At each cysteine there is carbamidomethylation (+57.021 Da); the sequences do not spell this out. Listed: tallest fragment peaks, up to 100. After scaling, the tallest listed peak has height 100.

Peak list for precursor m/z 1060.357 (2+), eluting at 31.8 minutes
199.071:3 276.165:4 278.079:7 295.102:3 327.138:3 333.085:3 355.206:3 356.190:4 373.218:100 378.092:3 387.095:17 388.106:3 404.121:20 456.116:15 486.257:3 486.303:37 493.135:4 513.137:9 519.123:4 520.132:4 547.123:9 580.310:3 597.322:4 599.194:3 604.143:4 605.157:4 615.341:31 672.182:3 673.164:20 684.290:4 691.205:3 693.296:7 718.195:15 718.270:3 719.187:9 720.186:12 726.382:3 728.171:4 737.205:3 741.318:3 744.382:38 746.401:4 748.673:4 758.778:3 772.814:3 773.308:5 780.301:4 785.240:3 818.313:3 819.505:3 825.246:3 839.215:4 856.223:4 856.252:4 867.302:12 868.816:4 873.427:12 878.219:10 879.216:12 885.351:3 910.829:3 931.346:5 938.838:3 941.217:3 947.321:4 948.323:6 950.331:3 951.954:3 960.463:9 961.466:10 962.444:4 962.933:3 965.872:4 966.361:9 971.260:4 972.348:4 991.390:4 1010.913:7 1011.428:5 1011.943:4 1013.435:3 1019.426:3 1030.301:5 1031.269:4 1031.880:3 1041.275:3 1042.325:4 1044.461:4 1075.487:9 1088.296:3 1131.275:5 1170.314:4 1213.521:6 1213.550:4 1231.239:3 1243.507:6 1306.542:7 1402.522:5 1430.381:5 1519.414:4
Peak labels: y2 +TR 276.165 | y3 +P 373.218 | y4 +L 486.303 | y5 +E 615.341 | y6 +E 744.382 | y7 +E 873.427 | y8 +S 960.463 | y9 +D 1075.487 | y11 +CS(ph) 1402.522 | y12++ +N 758.778 | y14++ +CG 867.302 | y15++ +C 947.321 | b3 +(pyro)-QDC 387.095 | b4 +C 547.123 | b5 +G 604.143 | b6 +N 718.195 | b7 +C 878.219 | y3-H2O 355.206 | y3-NH3 356.190 | y6-H2O 726.382 | y14-H3PO4++ 818.313 | a2 199.071 | y8 M+1 961.466
Hits:
- (pyro)-QDCCGNCS(ph)DSEEELPTR (very strong)
Mods: cyclisation to pyroglutamate on the N-terminus and phosphorylation on S8
Matched intensity: 48%
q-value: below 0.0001
Source protein: G protein-coupled receptor kinase 6 (GRK6, P43250)
Order not shown by the fragments: Q1-D2, T16-R17

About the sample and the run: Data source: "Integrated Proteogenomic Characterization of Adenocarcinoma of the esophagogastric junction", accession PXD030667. Derived from Homo sapiens. Proteins were cut into peptides with trypsin. For these measurements the instrument was autoflex.